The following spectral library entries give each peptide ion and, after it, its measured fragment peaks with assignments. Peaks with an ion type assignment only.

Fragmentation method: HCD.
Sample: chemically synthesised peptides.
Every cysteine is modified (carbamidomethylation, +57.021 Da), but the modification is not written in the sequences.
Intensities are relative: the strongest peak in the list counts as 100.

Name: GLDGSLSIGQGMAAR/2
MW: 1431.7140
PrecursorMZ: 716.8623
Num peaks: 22
175.1182 10 y1+
246.1555 10 y2+
286.1392 7 b3+
317.1943 15 y3+
430.1932 15 b5+
448.2361 7 y4+
505.2545 16 y5+
515.2838 11 a6+
525.2662 11 b6-H2O+
543.2774 17 b6+
612.2961 13 b7-H2O+
630.3101 11 b7+
631.8120 7 y13++
633.3107 13 y6+
690.3339 100 y7+
707.8623 44 precursor-H2O++
708.3401 23 precursor-NH3++
725.3857 16 b8-H2O+
743.3942 10 b8+
803.4152 28 y8+
890.4471 78 y9+
1003.5275 16 y10+
ID confidence: secure, 99%

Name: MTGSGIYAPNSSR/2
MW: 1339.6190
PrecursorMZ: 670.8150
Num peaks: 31
205.1000 6 a2+
233.0947 13 b2+
272.1056 4 b3-H2O+
290.1167 2 b3+
315.1658 3 int. GSGI
359.1357 2 b4-H2O+
377.1475 7 b4+
416.1570 3 b5-H2O+
434.1678 5 b5+
519.2588 13 a6+
529.2425 20 b6-H2O+
545.7670 4 y11-H2O++
547.2525 23 b6+
554.7714 10 y11++
560.2770 50 y5+
596.2866 3 y12-H2O++
605.2956 11 y12++
631.3143 41 y6+
661.8099 32 precursor-H2O++
682.3210 2 a7+
692.3040 9 b7-H2O+
710.3145 10 b7+
753.3524 3 a8+
763.3430 8 b8-H2O+
781.3521 12 b8+
794.3767 100 y7+
907.4611 11 y8+
964.4819 22 y9+
1051.5092 7 y10+
1108.5328 23 y11+
1209.5824 4 y12+
ID confidence: secure, 99%